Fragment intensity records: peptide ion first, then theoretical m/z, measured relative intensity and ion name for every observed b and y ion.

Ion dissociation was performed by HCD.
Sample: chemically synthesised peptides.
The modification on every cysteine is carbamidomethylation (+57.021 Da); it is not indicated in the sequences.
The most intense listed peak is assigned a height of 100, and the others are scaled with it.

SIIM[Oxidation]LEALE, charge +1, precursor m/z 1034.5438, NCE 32
[
mz:774.407 ab:26 (b7)
mz:703.370 ab:34 (b6)
mz:574.308 ab:60 (y5)
mz:461.243 ab:100 (b4)
mz:314.207 ab:57 (b3)
mz:201.123 ab:30 (b2)
]

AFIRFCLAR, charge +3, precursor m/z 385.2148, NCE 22
[
mz:666.339 ab:2 (y5)
mz:541.800 ab:30 (y8(2+))
mz:468.266 ab:100 (y7(2+))
mz:411.724 ab:9 (y6(2+))
mz:359.240 ab:2 (y3)
mz:246.156 ab:1 (y2)
mz:219.113 ab:5 (b2)
]

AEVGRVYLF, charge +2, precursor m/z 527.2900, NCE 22
[
mz:982.536 ab:2 (y8)
mz:888.494 ab:100 (b8)
mz:853.493 ab:81 (y7)
mz:775.410 ab:64 (b7)
mz:754.425 ab:43 (y6)
mz:697.403 ab:2 (y5)
mz:612.346 ab:11 (b6)
mz:541.302 ab:1 (y4)
mz:513.278 ab:4 (b5)
mz:491.771 ab:3 (y8(2+))
mz:444.751 ab:33 (b8(2+))
mz:442.234 ab:4 (y3)
mz:427.250 ab:21 (y7(2+))
mz:388.208 ab:16 (b7(2+))
mz:300.155 ab:8 (b3)
mz:279.170 ab:33 (y2)
mz:201.087 ab:59 (b2)
mz:166.086 ab:76 (y1)
]

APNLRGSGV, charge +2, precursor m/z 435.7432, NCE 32
[
mz:799.442 ab:20 (y8)
mz:753.400 ab:4 (b8)
mz:702.389 ab:100 (y7)
mz:696.379 ab:2 (b7)
mz:588.346 ab:27 (y6)
mz:552.325 ab:1 (b5)
mz:475.262 ab:11 (y5)
mz:400.225 ab:86 (y8(2+))
mz:283.140 ab:2 (b3)
mz:175.108 ab:6 (y2)
mz:169.097 ab:7 (b2)
mz:118.086 ab:7 (y1)
]

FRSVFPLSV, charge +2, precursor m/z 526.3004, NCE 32
[
mz:934.515 ab:12 (b8)
mz:847.482 ab:55 (b7)
mz:734.398 ab:4 (b6)
mz:637.346 ab:100 (b5)
mz:490.277 ab:10 (b4)
mz:467.761 ab:3 (b8(2+))
mz:424.245 ab:2 (b7(2+))
mz:415.255 ab:7 (y4)
mz:391.209 ab:1 (b3)
mz:367.703 ab:20 (b6(2+))
mz:319.176 ab:2 (b5(2+))
mz:304.177 ab:2 (b2)
mz:205.118 ab:58 (y2)
mz:118.086 ab:15 (y1)
]

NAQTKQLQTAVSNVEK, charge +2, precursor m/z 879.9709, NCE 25
[
mz:1483.786 ab:30 (b14)
mz:1445.796 ab:55 (y13)
mz:1384.718 ab:15 (b13)
mz:1344.748 ab:55 (y12)
mz:1216.653 ab:100 (y11)
mz:1183.643 ab:60 (b11)
mz:1088.595 ab:70 (y10)
mz:1084.575 ab:20 (b10)
mz:1013.537 ab:25 (b9)
mz:975.511 ab:40 (y9)
mz:912.490 ab:45 (b8)
mz:847.452 ab:65 (y8)
mz:822.949 ab:55 (y15(2+))
mz:806.918 ab:40 (b15(2+))
mz:787.431 ab:80 (y14(2+))
mz:784.431 ab:45 (b7)
mz:746.404 ab:45 (y7)
mz:742.397 ab:40 (b14(2+))
mz:723.402 ab:40 (y13(2+))
mz:692.863 ab:20 (b13(2+))
mz:675.367 ab:40 (y6)
mz:672.878 ab:35 (y12(2+))
mz:671.347 ab:65 (b6)
mz:576.299 ab:75 (y5)
mz:543.289 ab:35 (b5)
mz:489.267 ab:25 (y4)
mz:415.194 ab:70 (b4)
mz:375.224 ab:25 (y3)
mz:314.146 ab:45 (b3)
mz:276.155 ab:40 (y2)
mz:186.087 ab:20 (b2)
mz:147.113 ab:25 (y1)
]

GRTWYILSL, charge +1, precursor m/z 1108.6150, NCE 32
[
mz:977.520 ab:100 (b8)
mz:890.488 ab:100 (b7)
mz:777.404 ab:70 (b6)
mz:664.320 ab:100 (b5)
mz:501.257 ab:30 (b4)
mz:315.178 ab:50 (b3)
mz:214.130 ab:70 (b2)
]

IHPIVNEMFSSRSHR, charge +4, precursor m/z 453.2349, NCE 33
[
mz:803.441 ab:9 (b7)
mz:731.865 ab:2 (y12(2+))
mz:706.361 ab:3 (b12(2+))
mz:675.323 ab:6 (y11(2+))
mz:674.398 ab:8 (b6)
mz:642.343 ab:2 (y5)
mz:625.788 ab:27 (y10(2+))
mz:568.767 ab:23 (y9(2+))
mz:566.283 ab:3 (y14(3+))
mz:560.355 ab:9 (b5)
mz:520.596 ab:2 (y13(3+))
mz:504.246 ab:41 (y8(2+))
mz:461.287 ab:25 (b4)
mz:438.725 ab:100 (y7(2+))
mz:399.210 ab:5 (y3)
mz:365.191 ab:29 (y6(2+))
mz:348.203 ab:6 (b3)
mz:321.675 ab:5 (y5(2+))
mz:312.178 ab:3 (y2)
mz:292.819 ab:2 (y7(3+))
mz:251.150 ab:43 (b2)
mz:175.119 ab:38 (y1)
]

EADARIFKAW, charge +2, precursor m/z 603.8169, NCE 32
[
mz:1077.584 ab:4 (y9)
mz:1006.547 ab:27 (y8)
mz:1002.537 ab:43 (b9)
mz:931.500 ab:100 (b8)
mz:891.520 ab:16 (y7)
mz:803.405 ab:45 (b7)
mz:656.336 ab:17 (b6)
mz:543.252 ab:18 (b5)
mz:539.296 ab:6 (y9(2+))
mz:501.772 ab:100 (b9(2+))
mz:466.253 ab:4 (b8(2+))
mz:446.264 ab:44 (y7(2+))
mz:404.229 ab:22 (y3)
mz:276.134 ab:71 (y2)
mz:205.097 ab:92 (y1)
mz:201.087 ab:7 (b2)
]

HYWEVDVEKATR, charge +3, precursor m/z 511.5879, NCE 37
[
mz:1232.627 ab:1 (y10)
mz:1046.548 ab:29 (y9)
mz:929.415 ab:3 (b7)
mz:917.505 ab:31 (y8)
mz:830.347 ab:39 (b6)
mz:818.437 ab:51 (y7)
mz:715.320 ab:15 (b5)
mz:703.410 ab:41 (y6)
mz:698.349 ab:3 (y11(2+))
mz:616.817 ab:6 (y10(2+))
mz:616.251 ab:61 (b4)
mz:604.341 ab:85 (y5)
mz:523.777 ab:4 (y9(2+))
mz:487.209 ab:25 (b3)
mz:475.299 ab:94 (y4)
mz:459.256 ab:7 (y8(2+))
mz:409.722 ab:9 (y7(2+))
mz:352.208 ab:15 (y6(2+))
mz:347.204 ab:75 (y3)
mz:308.629 ab:2 (b4(2+))
mz:302.674 ab:4 (y5(2+))
mz:301.130 ab:100 (b2)
mz:276.167 ab:17 (y2)
mz:238.153 ab:8 (y4(2+))
mz:175.119 ab:32 (y1)
]